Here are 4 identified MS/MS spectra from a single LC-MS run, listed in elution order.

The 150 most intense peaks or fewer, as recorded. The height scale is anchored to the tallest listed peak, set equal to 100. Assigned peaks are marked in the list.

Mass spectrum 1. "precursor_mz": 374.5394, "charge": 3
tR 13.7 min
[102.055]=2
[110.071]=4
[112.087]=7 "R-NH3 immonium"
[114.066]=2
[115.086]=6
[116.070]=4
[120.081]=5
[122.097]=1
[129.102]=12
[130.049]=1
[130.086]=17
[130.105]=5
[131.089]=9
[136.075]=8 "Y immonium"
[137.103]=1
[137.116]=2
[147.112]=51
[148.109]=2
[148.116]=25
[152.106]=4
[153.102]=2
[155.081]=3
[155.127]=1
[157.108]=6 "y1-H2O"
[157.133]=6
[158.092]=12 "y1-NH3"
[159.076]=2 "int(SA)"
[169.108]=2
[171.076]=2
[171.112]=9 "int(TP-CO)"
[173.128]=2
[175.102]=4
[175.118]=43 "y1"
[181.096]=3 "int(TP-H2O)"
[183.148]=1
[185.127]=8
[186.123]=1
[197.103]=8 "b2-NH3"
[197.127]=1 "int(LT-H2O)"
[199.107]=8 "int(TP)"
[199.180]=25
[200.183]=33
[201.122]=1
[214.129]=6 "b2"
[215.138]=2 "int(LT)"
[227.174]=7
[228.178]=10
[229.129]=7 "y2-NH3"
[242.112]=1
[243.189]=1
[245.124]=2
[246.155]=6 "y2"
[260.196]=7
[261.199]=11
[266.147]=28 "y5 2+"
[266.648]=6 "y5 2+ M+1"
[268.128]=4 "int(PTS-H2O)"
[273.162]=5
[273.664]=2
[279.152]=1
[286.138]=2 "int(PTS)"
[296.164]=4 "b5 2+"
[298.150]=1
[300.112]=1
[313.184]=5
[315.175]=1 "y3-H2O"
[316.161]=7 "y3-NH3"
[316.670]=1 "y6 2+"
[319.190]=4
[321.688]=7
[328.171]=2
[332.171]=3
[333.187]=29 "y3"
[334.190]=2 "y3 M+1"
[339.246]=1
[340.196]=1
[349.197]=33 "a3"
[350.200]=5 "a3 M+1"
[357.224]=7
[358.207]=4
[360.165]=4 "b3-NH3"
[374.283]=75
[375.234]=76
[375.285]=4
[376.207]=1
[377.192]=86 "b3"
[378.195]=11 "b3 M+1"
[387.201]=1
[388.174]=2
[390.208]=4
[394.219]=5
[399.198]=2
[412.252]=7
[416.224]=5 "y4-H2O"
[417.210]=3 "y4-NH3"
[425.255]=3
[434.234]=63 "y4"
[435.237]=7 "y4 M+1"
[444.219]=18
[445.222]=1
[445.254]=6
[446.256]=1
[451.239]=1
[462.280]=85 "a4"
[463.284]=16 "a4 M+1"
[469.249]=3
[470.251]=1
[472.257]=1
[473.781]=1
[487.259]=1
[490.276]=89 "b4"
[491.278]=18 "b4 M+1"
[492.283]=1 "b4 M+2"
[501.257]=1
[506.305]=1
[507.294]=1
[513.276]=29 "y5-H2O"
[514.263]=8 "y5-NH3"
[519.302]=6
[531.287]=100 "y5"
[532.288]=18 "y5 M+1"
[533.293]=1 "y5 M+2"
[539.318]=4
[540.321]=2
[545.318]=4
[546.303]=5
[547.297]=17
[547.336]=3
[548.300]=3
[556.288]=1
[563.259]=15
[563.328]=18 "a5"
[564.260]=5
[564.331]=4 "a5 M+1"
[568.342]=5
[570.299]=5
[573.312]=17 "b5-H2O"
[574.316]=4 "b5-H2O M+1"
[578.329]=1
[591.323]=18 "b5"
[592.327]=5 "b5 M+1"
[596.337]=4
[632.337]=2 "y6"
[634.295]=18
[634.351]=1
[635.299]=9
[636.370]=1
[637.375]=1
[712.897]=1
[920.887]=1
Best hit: RGYLTPTSAR
Probability: 0.99
Also possible: none close

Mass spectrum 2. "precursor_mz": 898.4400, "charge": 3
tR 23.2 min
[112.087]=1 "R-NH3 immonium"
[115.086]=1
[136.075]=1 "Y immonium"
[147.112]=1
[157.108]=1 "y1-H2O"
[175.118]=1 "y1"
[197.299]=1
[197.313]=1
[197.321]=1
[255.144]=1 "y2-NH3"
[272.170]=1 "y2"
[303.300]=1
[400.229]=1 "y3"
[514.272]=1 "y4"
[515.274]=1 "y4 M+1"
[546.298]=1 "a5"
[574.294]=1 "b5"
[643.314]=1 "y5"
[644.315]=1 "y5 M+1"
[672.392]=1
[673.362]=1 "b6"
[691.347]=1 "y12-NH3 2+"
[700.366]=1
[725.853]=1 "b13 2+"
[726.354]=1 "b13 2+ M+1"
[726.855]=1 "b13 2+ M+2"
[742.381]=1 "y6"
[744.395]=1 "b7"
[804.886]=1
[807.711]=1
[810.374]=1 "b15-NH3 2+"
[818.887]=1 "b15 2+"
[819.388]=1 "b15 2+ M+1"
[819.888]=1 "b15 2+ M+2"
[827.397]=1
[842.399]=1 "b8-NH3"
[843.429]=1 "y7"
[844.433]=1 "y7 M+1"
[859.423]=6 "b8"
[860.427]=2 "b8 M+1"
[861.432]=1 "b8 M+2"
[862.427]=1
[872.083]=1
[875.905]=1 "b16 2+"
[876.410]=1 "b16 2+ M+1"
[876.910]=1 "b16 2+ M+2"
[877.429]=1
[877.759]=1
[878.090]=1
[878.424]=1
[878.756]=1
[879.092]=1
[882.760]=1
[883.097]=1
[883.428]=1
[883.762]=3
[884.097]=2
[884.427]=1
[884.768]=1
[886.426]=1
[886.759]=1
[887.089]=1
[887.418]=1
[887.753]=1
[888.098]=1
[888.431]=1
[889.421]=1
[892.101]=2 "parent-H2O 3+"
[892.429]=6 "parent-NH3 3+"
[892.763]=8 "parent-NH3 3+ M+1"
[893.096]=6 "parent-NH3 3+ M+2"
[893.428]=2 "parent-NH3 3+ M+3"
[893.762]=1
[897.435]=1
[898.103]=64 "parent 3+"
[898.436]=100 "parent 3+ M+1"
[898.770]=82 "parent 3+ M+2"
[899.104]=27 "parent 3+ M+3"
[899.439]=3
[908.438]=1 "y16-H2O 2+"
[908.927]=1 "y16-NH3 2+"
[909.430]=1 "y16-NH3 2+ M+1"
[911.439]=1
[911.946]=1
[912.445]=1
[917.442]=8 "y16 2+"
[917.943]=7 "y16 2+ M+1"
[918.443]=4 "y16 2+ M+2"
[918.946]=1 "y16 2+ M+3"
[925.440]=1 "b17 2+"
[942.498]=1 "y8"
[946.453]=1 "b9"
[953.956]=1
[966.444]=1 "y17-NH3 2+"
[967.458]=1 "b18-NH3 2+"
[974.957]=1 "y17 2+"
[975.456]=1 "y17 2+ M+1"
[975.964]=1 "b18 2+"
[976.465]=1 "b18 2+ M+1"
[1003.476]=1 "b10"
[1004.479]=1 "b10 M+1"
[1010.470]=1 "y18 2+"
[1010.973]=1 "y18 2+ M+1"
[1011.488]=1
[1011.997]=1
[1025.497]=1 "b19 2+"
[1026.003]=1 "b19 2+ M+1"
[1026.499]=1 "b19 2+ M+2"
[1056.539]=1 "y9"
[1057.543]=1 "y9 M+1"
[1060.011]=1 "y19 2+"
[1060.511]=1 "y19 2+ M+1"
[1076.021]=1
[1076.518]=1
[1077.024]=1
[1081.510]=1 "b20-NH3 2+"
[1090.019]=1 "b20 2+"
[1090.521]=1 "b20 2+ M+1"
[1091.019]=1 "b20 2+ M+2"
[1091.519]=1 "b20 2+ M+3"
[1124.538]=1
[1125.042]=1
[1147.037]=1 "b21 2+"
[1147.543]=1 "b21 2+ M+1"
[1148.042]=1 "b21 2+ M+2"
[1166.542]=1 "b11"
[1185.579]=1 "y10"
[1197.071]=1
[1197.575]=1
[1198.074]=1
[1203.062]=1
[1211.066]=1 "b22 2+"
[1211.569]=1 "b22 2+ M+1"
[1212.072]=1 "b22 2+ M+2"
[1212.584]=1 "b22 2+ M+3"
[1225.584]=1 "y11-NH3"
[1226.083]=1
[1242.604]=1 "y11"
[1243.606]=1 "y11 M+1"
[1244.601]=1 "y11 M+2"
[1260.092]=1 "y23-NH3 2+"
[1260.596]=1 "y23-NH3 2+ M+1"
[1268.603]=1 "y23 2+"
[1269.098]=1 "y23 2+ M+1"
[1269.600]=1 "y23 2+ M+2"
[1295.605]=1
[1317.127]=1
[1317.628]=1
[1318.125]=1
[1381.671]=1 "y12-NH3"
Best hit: RSTTQVADSGYQRGENVTVENQPR picked at isotope +1
Probability: 0.90
Also possible: none close

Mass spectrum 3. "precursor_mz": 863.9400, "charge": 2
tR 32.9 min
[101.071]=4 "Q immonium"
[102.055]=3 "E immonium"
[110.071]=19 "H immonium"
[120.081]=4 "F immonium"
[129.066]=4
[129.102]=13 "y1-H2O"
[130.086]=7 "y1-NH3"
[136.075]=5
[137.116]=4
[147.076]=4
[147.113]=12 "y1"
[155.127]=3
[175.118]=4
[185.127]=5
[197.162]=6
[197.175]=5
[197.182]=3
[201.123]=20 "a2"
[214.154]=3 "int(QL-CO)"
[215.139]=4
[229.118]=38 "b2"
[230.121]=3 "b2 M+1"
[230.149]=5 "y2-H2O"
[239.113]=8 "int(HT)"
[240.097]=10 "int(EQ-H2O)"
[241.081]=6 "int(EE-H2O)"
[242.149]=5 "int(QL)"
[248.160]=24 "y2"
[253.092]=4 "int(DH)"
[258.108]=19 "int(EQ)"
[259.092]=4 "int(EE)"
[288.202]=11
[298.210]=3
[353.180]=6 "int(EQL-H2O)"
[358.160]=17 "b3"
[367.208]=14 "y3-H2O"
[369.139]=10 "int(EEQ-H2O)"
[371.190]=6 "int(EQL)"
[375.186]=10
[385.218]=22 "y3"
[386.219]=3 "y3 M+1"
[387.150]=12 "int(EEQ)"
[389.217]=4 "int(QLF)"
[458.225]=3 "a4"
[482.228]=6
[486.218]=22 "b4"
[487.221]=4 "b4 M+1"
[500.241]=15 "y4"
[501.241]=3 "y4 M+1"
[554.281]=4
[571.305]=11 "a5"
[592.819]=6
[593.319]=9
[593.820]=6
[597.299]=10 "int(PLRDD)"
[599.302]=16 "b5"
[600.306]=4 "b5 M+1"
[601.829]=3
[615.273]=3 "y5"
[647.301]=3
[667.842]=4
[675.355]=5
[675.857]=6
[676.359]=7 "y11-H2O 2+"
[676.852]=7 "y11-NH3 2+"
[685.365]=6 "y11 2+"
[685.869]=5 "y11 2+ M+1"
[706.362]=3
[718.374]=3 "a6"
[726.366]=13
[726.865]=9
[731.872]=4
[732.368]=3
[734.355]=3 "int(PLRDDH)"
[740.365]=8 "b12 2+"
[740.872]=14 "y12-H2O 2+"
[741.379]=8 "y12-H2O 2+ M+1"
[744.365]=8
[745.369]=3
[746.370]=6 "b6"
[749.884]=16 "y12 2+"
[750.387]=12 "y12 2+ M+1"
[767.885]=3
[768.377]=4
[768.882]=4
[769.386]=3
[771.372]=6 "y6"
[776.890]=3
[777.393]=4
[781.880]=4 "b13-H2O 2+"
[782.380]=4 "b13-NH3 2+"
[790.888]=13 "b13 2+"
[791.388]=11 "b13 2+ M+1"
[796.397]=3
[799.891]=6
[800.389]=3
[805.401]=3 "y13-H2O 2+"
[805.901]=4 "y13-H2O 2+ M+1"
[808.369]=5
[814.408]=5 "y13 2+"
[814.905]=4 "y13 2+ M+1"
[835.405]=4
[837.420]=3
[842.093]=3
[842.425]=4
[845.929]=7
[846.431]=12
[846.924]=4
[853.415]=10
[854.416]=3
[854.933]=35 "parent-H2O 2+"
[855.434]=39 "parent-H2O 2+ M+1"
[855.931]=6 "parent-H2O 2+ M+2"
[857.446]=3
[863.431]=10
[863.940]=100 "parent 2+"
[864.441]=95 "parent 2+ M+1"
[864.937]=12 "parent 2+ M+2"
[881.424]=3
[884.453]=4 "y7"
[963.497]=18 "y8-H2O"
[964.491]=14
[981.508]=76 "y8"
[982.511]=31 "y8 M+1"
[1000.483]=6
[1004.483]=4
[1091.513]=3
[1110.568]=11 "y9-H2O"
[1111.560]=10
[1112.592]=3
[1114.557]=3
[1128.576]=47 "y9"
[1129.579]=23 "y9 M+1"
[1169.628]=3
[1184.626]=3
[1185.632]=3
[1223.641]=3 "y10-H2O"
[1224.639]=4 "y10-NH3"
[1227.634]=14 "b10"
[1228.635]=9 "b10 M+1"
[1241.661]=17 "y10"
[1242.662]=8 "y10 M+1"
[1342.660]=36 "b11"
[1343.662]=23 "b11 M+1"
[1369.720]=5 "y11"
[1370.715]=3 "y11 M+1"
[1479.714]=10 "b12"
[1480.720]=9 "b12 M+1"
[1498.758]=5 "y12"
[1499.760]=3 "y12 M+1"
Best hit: VEEQLFPLRDDHTK
Probability: 0.99
Also possible: none close

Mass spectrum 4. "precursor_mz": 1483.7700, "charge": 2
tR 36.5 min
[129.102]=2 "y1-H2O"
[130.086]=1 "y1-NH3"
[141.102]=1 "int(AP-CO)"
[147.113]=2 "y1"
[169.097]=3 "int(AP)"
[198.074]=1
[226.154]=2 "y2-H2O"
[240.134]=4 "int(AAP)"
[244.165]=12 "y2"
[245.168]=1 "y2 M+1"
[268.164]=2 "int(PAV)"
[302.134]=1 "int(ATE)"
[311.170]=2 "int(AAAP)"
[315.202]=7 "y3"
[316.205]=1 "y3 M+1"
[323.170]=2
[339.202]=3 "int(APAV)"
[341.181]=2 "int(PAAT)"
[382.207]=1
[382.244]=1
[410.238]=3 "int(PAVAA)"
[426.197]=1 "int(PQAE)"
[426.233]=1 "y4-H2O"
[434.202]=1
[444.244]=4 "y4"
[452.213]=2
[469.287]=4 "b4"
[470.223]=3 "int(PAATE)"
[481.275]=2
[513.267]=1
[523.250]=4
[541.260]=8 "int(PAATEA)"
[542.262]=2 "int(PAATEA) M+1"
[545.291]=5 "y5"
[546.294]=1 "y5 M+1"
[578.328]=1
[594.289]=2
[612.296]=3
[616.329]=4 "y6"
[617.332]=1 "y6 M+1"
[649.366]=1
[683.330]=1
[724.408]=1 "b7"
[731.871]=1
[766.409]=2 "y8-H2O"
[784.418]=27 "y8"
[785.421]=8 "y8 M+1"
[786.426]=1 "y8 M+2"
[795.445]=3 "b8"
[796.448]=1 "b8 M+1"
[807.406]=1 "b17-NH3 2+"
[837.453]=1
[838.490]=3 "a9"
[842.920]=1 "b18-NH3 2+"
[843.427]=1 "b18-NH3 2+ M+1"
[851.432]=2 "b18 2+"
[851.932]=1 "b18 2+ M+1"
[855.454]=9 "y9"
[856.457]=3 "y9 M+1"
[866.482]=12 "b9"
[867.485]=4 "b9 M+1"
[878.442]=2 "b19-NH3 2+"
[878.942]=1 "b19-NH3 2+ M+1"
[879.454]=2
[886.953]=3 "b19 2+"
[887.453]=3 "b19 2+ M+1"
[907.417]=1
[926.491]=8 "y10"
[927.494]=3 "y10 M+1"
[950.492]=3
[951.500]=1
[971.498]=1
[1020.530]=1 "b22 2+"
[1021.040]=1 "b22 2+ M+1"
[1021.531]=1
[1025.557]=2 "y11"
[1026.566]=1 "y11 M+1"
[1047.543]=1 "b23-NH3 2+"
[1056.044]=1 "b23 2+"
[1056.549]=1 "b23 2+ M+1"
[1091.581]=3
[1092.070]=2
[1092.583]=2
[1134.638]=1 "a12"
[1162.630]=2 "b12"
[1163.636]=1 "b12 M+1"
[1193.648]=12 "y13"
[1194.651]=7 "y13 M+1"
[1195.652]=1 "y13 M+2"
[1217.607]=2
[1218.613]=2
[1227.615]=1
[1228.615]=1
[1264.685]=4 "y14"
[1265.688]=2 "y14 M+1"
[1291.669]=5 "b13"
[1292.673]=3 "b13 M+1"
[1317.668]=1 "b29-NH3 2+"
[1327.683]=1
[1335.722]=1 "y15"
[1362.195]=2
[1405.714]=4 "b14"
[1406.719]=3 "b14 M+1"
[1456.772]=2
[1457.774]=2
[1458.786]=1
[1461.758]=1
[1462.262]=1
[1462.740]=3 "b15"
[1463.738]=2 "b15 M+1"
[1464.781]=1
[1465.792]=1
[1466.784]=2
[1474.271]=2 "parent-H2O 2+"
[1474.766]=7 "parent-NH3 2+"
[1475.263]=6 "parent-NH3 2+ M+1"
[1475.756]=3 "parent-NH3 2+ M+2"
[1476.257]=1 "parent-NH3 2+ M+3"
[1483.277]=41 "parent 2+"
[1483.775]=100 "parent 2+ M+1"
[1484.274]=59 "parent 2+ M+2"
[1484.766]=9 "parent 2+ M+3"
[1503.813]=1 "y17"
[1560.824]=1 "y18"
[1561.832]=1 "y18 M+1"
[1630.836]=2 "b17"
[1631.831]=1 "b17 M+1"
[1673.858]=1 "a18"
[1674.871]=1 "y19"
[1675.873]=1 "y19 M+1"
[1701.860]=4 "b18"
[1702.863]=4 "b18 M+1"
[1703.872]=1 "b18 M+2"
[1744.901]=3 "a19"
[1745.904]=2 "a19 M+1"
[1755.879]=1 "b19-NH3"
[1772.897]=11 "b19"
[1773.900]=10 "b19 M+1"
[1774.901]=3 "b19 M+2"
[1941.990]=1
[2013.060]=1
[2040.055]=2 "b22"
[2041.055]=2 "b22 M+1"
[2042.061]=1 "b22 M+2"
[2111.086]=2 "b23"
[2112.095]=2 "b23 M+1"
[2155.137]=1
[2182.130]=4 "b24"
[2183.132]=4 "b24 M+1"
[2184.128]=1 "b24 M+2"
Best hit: ALQRPSAAAPQAENGPAAAPAVAAPAATEAPK picked at isotope +1
Probability: 0.90
Also possible: none close

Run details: The sample comes from Homo sapiens. For digestion, trypsin was used. MS/MS fragmentation: HCD.